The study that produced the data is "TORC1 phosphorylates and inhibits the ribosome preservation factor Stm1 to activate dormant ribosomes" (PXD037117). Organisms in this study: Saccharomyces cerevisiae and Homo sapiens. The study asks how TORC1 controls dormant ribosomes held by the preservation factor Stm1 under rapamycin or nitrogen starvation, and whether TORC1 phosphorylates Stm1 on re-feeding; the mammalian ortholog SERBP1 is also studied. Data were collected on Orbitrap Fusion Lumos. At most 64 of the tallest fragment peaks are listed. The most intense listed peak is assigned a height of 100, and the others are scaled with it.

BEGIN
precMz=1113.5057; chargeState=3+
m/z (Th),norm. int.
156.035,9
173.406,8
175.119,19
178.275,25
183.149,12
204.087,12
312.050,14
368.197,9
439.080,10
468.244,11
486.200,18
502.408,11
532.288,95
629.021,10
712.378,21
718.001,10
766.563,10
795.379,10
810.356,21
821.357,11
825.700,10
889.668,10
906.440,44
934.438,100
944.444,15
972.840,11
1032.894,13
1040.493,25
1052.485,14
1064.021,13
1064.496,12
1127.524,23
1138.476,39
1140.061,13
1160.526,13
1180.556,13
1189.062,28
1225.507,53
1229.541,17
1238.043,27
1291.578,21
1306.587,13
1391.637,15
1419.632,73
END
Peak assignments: -
Candidate peptides: no peptide assigned
Precursor neutral mass: 3337.495 Da